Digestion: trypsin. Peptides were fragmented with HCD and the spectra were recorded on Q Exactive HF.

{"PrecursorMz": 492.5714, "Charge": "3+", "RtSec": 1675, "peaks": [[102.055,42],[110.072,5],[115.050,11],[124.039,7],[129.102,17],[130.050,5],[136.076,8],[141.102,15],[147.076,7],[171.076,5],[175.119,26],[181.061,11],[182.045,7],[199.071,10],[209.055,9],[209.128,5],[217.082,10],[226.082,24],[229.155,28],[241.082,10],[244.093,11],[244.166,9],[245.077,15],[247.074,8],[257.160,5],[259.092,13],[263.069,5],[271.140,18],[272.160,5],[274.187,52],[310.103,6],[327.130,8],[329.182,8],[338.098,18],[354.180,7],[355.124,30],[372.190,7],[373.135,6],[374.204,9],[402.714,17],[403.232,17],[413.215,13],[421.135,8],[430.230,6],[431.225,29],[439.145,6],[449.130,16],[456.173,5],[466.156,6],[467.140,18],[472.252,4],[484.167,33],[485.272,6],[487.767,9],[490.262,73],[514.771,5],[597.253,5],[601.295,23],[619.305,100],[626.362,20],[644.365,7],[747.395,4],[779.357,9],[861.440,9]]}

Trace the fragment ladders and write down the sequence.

A precursor at m/z 492.5714 with charge 3+ means a neutral mass of 1474.692 Da.

y ions: C-terminus first, starting mass water plus a proton (19.018):
y1 175.119: +156.101 = R
y2 274.187: +99.068 = V
y3 403.232: +129.045 = E
y4 490.262: +87.030 = S
y5 619.305: +129.043 = E
y ion 861.440: +242.135 = a gap, perhaps E + L/I, or K + N
Delta mass, final y ion to intact peptide (MH+): 614.26 = residues left unassigned

b ladder (N-terminus first), start = proton (1.007):
b2 244.093: +243.086 = a gap, perhaps D + Q, or E + N, or G + W
b3 373.135: +129.042 = E

From b 373.135, y 861.440 and the neutral mass: 242.13 = a gap, perhaps E + L/I, or K + N

So far the sequence reads [243.086]E[242.13][242.135]ESEVR, with masses in place of the unread parts.

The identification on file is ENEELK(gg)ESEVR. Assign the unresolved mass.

- EN: calculated 243.086, observed 243.086
- EL: calculated 242.127, observed 242.13
- K(gg): calculated 242.138, observed 242.135
The whole peptide comes to 1474.690 Da, against 1474.692 measured.

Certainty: 0.99
Explained peaks: 102.055: a1 | 175.119: y1 | 199.071: internal ES-H2O | 217.082: internal ES | 226.082: b2-H2O | 241.082: internal EE-H2O | 244.093: b2 | 257.160: y2-NH3 | 259.092: internal EE | 274.187: y2 | 355.124: b3-H2O | 372.190: internal K(gg)E | 373.135: b3 | 403.232: y3 | 431.225: y6(2+) | 472.252: y4-H2O | 484.167: b4-H2O | 485.272: internal ELK(gg) | 487.767: y7(2+) | 490.262: y4 | 597.253: b5-H2O | 601.295: y5-H2O | 619.305: y5 | 861.440: y6